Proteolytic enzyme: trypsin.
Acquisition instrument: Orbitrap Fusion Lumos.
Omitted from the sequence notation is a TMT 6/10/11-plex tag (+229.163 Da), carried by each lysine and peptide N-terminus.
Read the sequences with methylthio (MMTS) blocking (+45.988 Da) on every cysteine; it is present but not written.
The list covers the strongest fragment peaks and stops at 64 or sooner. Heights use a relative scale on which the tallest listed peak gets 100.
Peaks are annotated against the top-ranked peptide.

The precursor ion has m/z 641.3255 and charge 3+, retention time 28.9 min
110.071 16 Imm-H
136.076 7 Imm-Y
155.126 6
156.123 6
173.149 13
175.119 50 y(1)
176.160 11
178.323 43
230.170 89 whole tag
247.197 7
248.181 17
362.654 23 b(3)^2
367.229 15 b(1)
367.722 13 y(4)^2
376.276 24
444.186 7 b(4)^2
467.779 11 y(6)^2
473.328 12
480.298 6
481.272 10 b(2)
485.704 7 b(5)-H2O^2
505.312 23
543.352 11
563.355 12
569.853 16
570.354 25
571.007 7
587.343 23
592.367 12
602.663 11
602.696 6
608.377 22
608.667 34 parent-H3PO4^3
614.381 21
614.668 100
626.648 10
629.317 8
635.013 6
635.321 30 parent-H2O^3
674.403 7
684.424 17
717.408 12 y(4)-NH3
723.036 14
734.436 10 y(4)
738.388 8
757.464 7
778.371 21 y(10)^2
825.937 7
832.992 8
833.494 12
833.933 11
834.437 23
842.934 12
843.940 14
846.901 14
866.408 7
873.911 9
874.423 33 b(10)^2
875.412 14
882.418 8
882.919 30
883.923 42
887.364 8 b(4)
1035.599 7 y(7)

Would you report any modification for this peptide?
Yes, specifically phosphorylation on Y3.

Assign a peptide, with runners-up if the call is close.
1) HNY[Phospho]YTSISKDR (90%)
2) HNYY[Phospho]TSISKDR (10%)
The doubt is over which residue is modified.

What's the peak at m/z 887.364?
m/z 887.364 = b(4); the first 4 residues (HNYY), charge 1+.

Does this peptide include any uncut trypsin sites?
1, on the C-terminal side of K9.

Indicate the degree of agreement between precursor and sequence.
Against the calculated m/z of 641.3240, the error is +2.4 ppm.

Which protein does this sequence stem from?
Phosphoglycerate mutase 2 (Pgam2, O70250), residues 130 to 140.